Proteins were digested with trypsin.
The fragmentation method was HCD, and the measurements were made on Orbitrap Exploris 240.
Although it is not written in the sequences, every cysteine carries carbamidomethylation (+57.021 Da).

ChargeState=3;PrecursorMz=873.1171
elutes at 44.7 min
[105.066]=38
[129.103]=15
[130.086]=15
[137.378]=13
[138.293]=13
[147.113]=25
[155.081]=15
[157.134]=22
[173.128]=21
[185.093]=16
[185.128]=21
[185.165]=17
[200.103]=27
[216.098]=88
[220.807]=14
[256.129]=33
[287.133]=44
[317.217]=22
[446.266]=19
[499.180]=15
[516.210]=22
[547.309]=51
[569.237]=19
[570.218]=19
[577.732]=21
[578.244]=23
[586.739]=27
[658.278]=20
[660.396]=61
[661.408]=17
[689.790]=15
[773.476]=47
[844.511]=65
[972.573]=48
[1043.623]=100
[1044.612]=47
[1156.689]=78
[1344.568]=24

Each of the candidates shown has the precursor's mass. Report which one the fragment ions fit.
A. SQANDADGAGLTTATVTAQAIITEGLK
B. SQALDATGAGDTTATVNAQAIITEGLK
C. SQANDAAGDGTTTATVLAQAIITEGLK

Option C: SQANDAAGDGTTTATVLAQAIITEGLK. Count of matched b and y ions: 12 for A, 11 for B and 14 for C.

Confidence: 99%
Peak annotations:
1043.623 → y10
216.098 → b2
1156.689 → y11
844.511 → y8
660.396 → y6
547.309 → y5
972.573 → y9
773.476 → y7
287.133 → b3
200.103 → internal QA
147.113 → y1
1344.568 → b15-H2O
317.217 → y3
157.134 → internal LA-CO
516.210 → b5
185.128 → internal LA
658.278 → b7
446.266 → y4
569.237 → b6-H2O
570.218 → b6-NH3
499.180 → b5-NH3
129.103 → y1-H2O
130.086 → y1-NH3